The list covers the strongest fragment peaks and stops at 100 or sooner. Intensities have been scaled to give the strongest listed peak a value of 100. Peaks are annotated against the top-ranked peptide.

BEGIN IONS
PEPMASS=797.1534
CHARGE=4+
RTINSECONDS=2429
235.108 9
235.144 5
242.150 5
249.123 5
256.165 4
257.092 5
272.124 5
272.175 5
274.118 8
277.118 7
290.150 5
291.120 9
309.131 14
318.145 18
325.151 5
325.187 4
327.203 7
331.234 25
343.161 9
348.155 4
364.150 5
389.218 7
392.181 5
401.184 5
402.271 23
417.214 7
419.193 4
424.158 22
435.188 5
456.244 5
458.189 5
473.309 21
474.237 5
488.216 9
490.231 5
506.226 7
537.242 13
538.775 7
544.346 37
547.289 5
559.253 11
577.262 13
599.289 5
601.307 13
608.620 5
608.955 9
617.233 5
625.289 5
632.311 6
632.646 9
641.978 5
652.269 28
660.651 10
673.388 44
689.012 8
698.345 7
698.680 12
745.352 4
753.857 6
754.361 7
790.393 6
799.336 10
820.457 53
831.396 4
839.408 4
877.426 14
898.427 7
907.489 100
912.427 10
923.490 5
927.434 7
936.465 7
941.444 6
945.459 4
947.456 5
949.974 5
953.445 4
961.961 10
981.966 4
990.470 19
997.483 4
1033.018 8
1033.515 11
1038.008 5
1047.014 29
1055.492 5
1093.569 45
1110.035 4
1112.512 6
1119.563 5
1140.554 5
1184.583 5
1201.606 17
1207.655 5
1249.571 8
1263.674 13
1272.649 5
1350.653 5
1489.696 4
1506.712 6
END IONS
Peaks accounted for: y3 = 331.234; y4 = 402.271; y5 = 473.309; y6 = 544.346; y7 = 673.388; y8 = 820.457; y9 = 907.489; y10 = 1093.569; y10^2 = 547.289; y12 = 1263.674; b3 = 309.131; b4 = 424.158; b5 = 537.242; b6 = 652.269; b7 = 799.336; b8 = 927.434; b10 = 1112.512; b11 = 1249.571; b11^2 = 625.289; b13 = 1506.712; b13^2 = 753.857; b16^2 = 912.427; b16^3 = 608.620; b17^2 = 961.961; b18^2 = 990.470; b18^3 = 660.651; b19^2 = 1047.014; b19^3 = 698.345; y10-NH3^2 = 538.775; b3-H2O = 291.120; b13-NH3 = 1489.696; b13-NH3^2 = 745.352; b17-NH3^2 = 953.445; b18-NH3^2 = 981.966; b19-H2O^2 = 1038.008; internal SF = 235.108; internal FE-CO = 249.123; internal AAL = 256.165; internal EAA = 272.124; internal WS = 274.118; internal FE = 277.118; internal PGY = 318.145; internal AAAL = 327.203; internal NDL = 343.161; internal FEA = 348.155; internal SFE = 364.150; internal PGYV = 417.214; internal FEAA = 419.193; internal SFEA = 435.188; internal NDLD = 458.189; internal PGYVG = 474.237; b16^3+i = 608.955; b19^3+i = 698.680; b13^2+i = 754.361
Candidate peptides:
1) GHNDLDFKNAHKEPGYVGLWSFEAAALAK	confident, 99%
Elemental formula: C146H213N39O42
Calculated mass: 3184.5730 Da
Error: +3.6 ppm
Backbone bonds with an ion: 20 of 28
Precursor neutral mass: 3184.584 Da

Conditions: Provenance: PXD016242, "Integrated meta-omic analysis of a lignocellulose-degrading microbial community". The sample: organism: SEM1b microbial consortium (Ruminiclostridium thermocellum, Coprothermobacter proteolyticus, Methanothermobacter thermautotrophicus and others); material: cells from culture; medium: spruce cellulose medium; time: 23 h. Proteins were subjected to digestion with trypsin. Instrument and fragmentation method: Q Exactive, HCD.